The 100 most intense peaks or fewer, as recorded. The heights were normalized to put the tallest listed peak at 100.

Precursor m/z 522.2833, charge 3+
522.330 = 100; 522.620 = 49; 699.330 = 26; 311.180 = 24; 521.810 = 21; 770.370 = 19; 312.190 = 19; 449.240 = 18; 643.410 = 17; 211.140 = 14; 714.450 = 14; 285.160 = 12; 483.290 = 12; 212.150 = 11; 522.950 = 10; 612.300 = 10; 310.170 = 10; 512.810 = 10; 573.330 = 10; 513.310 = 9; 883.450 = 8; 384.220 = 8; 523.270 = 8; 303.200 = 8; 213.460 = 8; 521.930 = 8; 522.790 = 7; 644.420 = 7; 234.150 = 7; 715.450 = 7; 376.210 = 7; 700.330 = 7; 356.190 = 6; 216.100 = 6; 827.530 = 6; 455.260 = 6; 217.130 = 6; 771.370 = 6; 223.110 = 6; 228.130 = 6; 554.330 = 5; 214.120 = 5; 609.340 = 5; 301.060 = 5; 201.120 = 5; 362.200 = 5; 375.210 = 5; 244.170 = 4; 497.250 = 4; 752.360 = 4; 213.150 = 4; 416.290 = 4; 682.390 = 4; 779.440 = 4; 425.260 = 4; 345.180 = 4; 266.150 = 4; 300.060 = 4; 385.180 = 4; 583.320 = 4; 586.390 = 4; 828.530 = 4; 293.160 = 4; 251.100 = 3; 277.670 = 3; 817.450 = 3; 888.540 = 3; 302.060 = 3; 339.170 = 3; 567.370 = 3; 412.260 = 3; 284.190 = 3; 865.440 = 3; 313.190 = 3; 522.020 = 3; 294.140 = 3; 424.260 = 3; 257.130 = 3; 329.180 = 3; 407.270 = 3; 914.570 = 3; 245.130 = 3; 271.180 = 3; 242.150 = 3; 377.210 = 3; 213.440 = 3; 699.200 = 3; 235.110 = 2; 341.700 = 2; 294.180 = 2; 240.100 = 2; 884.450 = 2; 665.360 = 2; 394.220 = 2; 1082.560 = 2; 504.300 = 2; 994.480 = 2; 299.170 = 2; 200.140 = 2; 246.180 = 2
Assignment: VVVNAAQLASYSQSK
Posterior probability: 99%
Lower-ranked matches: none
Mods: none | Elemental formula: C68H113N19O23 | Error: +1.5 ppm | Intensity explained: 20% | Bonds covered: 9 of 14 | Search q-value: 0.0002 | Neutral mass: 1563.828 Da | Specificity: one end was not made by the enzyme | Order not fixed by the main ion series: V1-N4, Q13-K15
Interpreted peaks: int VVN at 313.190; y3-NH3 at 345.180; y3 at 362.200; b4 at 412.260; y4 at 449.240; b5 at 483.290; y9-H2O^2 at 497.250; b6 at 554.330; y5 at 612.300; b7-NH3 at 665.360; b7 at 682.390; y6 at 699.330; y6 M+1 at 700.330; y7-H2O at 752.360; y7 at 770.370; y7 M+1 at 771.370; y8-H2O at 865.440; y8 at 883.450; y8 M+1 at 884.450; y9-NH3 at 994.480; y10 at 1082.560

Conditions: The sample was obtained from Rattus norvegicus. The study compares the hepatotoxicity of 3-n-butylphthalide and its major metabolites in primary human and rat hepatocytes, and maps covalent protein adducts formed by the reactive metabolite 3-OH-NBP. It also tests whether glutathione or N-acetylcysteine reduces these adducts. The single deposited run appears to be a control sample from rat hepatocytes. Proteins were digested with trypsin. Measurements were performed with Q Exactive HF-X as the instrument.